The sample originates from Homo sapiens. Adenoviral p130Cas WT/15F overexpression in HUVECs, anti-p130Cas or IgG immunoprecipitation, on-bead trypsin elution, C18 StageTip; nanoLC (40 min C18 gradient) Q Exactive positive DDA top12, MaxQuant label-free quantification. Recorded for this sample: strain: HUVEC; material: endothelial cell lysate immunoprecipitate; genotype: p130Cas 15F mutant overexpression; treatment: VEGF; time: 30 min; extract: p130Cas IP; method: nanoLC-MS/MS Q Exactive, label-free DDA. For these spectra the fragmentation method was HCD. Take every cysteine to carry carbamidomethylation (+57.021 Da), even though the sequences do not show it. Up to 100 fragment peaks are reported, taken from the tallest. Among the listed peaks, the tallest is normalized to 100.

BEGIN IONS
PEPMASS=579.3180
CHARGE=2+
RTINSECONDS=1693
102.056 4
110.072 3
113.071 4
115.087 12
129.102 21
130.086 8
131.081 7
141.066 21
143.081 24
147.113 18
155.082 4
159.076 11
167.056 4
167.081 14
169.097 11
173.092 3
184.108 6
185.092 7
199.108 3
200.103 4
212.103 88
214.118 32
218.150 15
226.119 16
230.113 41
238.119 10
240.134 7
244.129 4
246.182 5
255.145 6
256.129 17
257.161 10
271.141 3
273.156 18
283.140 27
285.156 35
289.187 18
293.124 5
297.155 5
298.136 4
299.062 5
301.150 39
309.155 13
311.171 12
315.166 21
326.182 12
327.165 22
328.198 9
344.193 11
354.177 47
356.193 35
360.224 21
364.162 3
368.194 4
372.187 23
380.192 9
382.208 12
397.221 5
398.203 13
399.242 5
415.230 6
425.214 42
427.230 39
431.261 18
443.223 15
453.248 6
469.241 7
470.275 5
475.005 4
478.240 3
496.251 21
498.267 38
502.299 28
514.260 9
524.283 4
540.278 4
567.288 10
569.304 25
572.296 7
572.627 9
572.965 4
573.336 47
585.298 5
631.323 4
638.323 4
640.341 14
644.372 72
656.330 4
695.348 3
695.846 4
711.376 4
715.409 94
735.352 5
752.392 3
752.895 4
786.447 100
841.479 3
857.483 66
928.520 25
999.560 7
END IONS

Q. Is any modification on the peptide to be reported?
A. No modifications to list.

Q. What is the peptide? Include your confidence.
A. SAAAAAAAAAAAAAK 0.99

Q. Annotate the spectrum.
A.
- AA-CO internal, 115.087
- y1-H2O, 129.102
- y1-NH3, 130.086
- a2, 131.081
- b2-H2O, 141.066
- AA internal, 143.081
- y1, 147.113
- b2, 159.076
- b3-H2O, 212.103
- AAA internal, 214.118
- y2, 218.150
- b3, 230.113
- a4, 273.156
- b4-H2O, 283.140
- AAAA internal, 285.156
- y3, 289.187
- b4, 301.150
- a5, 344.193
- b5-H2O, 354.177
- y4, 360.224
- b5, 372.187
- a6, 415.230
- b6-H2O, 425.214
- y5, 431.261
- b6, 443.223
- b7-H2O, 496.251
- y6, 502.299
- b7, 514.260
- b8-H2O, 567.288
- y7, 573.336
- b8, 585.298
- b9-H2O, 638.323
- y8, 644.372
- b9, 656.330
- y9, 715.409
- y10, 786.447
- y11, 857.483
- y12, 928.520
- y13, 999.560